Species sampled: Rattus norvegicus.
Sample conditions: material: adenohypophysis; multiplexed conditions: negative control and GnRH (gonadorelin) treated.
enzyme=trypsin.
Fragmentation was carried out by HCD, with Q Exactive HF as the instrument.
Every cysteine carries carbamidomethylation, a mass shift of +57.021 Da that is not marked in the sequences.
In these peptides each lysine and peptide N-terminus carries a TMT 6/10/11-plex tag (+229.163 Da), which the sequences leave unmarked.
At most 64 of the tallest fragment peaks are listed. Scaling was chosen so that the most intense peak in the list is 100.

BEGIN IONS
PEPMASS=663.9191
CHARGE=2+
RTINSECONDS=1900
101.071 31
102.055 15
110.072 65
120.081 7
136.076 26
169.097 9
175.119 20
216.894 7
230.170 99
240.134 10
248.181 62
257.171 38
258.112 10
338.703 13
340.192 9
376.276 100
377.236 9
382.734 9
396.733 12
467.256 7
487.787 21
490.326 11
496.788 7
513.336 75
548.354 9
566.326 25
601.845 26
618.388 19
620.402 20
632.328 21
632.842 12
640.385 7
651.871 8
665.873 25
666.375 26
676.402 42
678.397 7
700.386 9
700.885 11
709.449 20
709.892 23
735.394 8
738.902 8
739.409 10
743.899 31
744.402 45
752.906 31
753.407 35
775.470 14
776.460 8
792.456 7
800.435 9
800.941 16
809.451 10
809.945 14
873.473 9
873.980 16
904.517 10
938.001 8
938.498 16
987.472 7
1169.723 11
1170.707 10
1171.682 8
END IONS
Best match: FLQPVHK
Certainty: strong
Chemical formula: C58[13C]8H105N13[15N]2O13; Precursor error: +0.8 ppm; Share of listed intensity explained: 33%; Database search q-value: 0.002; Residues whose order the peaks leave open: P4-V5
Assigned peaks: 376.276 -> y1, 230.170 -> cleaved tag, 513.336 -> y2, 110.072 -> immonium H, 101.071 -> immonium Q, 709.449 -> y4, 618.388 -> b3, 490.326 -> b2, 377.236 -> b1, 120.081 -> immonium F